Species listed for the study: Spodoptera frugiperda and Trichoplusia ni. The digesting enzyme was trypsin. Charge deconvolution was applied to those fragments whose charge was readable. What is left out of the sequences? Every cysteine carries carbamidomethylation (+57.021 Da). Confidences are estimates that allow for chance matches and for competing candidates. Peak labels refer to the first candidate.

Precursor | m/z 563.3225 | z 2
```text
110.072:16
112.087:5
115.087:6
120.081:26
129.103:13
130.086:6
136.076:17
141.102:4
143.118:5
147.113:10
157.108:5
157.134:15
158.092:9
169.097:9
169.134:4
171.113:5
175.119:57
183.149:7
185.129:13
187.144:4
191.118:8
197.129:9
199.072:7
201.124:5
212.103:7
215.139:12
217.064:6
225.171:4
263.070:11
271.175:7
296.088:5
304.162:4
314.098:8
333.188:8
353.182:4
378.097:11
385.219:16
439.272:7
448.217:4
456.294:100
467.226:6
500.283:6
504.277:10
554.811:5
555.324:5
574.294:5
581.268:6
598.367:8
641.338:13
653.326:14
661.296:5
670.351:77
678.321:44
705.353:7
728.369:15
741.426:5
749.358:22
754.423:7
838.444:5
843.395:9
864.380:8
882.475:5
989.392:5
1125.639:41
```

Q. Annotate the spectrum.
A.
175.119	y1 +R
456.294	y4 +PAL
741.426	y7 +AVD
385.219	b3 +RLD
555.324	b5 +AV
670.351	b6 +D
838.444	b8 +PA
157.108	y1-H2O
158.092	y1-NH3
271.175	y2-NH3
439.272	y4-NH3
653.326	b6-NH3
554.811	precursor-NH3^2
1125.639	precursor
112.087	imm(R-NH3)

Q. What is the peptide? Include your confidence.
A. RLDAVDPALR (confidence 99%)

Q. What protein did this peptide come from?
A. ATPase family AAA domain-containing protein 2 isoform X1 (LOC118272179, A0A9R0EU13, Spodoptera frugiperda), residues 591 to 600; it is shared, with other genes numbering 2.